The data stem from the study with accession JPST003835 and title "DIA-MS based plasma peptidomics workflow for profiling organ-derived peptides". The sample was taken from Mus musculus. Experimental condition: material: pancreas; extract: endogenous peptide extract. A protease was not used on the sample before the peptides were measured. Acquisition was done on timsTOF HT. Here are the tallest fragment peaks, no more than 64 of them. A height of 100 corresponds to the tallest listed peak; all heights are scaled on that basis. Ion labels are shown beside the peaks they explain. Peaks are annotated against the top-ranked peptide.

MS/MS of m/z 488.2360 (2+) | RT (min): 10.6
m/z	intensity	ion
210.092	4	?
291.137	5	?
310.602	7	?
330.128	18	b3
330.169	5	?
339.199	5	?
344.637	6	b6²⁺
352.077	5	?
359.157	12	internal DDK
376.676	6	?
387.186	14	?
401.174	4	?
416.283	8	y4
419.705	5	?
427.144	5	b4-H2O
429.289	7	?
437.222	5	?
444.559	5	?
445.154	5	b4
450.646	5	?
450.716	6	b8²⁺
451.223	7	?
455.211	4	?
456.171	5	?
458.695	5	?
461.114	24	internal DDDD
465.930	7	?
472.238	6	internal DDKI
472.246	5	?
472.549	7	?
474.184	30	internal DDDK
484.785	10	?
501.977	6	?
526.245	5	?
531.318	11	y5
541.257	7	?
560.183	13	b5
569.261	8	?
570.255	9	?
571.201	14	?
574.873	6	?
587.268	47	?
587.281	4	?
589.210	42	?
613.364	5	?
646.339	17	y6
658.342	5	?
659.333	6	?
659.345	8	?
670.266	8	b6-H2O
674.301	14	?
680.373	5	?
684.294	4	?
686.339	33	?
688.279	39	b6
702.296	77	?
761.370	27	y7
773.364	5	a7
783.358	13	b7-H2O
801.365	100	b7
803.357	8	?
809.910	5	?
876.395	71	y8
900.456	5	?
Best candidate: VDDDDKIVG - 0.99
Mass error: +1.8 ppm; Explained intensity: 48%; Bonds covered: 8 of 8; Neutral mass: 974.457 Da; Residues whose order the peaks leave open: none